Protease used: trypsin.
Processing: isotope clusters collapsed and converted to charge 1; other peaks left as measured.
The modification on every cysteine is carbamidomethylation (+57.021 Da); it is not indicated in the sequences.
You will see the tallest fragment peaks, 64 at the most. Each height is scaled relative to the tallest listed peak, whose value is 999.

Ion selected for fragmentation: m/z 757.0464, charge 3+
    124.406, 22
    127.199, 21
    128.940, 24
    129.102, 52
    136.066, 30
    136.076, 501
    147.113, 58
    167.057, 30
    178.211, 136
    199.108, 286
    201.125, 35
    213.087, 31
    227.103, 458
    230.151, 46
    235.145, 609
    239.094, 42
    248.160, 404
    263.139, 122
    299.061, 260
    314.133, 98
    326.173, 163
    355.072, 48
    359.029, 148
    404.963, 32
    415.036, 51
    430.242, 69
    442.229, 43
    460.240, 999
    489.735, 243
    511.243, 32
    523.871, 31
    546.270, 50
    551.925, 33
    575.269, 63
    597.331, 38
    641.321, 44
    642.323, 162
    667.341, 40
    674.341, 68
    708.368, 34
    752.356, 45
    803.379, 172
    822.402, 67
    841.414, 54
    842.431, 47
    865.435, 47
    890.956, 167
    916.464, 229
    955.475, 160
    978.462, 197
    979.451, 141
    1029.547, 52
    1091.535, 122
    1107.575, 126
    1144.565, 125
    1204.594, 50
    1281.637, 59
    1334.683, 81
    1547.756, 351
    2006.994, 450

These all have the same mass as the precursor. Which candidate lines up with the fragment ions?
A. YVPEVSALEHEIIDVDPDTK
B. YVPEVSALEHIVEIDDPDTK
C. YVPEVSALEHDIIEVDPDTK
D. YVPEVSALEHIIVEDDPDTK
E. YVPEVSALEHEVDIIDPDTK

Answer: C
Ion types: b and y; matched: 13 for A, 13 for B, 16 for C, 12 for D and 13 for E.

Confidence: 0.99
Peaks accounted for:
460.24	y4
235.15	a2
136.08	Y immonium
227.10	int. PE
2006.99	y18
248.16	y2
199.11	int. PE-28
916.46	y8
803.38	y7
890.96	y16^2+
326.17	int. VPE
955.48	y17^2+
1144.57	y10
263.14	b2
314.13	int. PDT
674.34	y6
575.27	y5
1281.64	y11
147.11	y1
841.41	y15^2+
1029.55	y9
129.10	y1-18
230.15	y2-18
641.32	y11^2+
442.23	y4-18
213.09	int. DP